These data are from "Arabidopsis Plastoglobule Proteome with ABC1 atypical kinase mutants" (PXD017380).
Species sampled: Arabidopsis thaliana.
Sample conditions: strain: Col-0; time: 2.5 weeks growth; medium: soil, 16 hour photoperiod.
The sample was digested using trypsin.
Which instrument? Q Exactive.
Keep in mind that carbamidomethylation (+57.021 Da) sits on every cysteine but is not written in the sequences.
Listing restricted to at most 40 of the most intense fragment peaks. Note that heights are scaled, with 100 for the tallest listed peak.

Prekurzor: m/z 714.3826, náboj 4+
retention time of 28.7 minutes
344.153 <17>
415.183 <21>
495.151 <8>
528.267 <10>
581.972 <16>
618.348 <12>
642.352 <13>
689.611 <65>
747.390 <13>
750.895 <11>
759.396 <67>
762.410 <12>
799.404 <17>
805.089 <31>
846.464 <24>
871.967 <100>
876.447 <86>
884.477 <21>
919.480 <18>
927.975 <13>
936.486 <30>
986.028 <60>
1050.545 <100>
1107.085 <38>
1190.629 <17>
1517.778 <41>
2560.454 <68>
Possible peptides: {"VKDVEALEVEPKPETSEKVETQLEK": 0.99}
Modifications: none
Molecular formula: C124H208N30O46
Error: +5.4 ppm
Backbone bonds with an ion: 13 of 24
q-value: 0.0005
Measured neutral mass: 2853.501 Da
Explained peaks: y5 618.35; y6 +E 747.39; y7 +V 846.46; y10 +SEK 1190.63; y13 +PET 1517.78; y13^2 759.40; y15^2 +PK 871.97; y16^2 +E 936.49; y17^2 +V 986.03; y18^2 +E 1050.55; y19^2 +L 1107.09; y21^3 +EA 805.09; y24^4 +KDV 689.61; b6 642.35; b8 +LE 884.48; b16^2 876.45; y16-17^2 927.98; internal DVEA 415.18